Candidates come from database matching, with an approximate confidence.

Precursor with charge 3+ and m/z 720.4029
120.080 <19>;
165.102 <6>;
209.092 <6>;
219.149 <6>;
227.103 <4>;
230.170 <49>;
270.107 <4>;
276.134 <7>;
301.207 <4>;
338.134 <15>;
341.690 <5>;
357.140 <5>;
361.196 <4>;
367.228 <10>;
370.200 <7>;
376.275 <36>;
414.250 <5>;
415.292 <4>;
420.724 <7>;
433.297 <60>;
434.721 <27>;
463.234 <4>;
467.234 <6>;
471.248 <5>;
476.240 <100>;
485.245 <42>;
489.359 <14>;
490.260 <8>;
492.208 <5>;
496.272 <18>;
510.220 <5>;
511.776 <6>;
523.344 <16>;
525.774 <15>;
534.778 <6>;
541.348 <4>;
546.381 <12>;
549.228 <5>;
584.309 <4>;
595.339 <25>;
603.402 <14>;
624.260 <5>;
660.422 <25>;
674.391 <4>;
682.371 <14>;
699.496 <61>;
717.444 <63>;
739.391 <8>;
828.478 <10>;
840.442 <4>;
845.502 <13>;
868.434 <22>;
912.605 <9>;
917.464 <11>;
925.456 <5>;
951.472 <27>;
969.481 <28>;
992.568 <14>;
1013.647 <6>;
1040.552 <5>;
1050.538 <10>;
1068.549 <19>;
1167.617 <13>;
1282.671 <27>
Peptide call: [+229.1629]-HEVSGETVVFQGGGLGK[+229.1629]
Reliability: 99%
Molecular formula: C90[13C]8H157N23[15N]2O29; Theoretical neutral mass: 2158.1788 Da; Share of listed intensity explained: 73%; Bonds covered: 16 of 16; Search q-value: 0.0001; Taxon: Mus musculus; Order not fixed by the main ion series: none
Marked peaks:
| m/z | ion |
|---|---|
| 120.08 | immonium F |
| 230.17 | intact tag |
| 276.13 | internal FQ |
| 341.69 | b4(2+) |
| 361.20 | b5-H2O(2+) |
| 367.23 | b1 |
| 370.20 | b5(2+) |
| 376.28 | y1 |
| 433.30 | y2 |
| 434.72 | b6(2+) |
| 476.24 | b7-H2O(2+) |
| 485.25 | b7(2+) |
| 496.27 | b2 |
| 525.77 | b8-H2O(2+) |
| 534.78 | b8(2+) |
| 546.38 | y3 |
| 584.31 | b9(2+) |
| 595.34 | b3 |
| 603.40 | y4 |
| 660.42 | y5 |
| 682.37 | b4 |
| 717.44 | y6 |
| 739.39 | b5 |
| 828.48 | y7-NH3 |
| 840.44 | a6 |
| 845.50 | y7 |
| 868.43 | b6 |
| 951.47 | b7-H2O |
| 969.48 | b7 |
| 992.57 | y8 |
| 1040.55 | a8 |
| 1050.54 | b8-H2O |
| 1068.55 | b8 |
| 1167.62 | b9 |

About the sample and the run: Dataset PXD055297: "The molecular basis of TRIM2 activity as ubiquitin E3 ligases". Species in the dataset: Homo sapiens and Mus musculus. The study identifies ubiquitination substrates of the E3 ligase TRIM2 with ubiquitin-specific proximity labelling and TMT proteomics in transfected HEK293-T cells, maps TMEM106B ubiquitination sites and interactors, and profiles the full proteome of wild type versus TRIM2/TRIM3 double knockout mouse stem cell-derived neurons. Sample conditions: method: TMT isobaric labelling, high pH reversed-phase fractionation, nanoLC-MS/MS DDA; fraction: fraction 11. Peptides were generated by digestion with trypsin. Method used for fragmentation: HCD.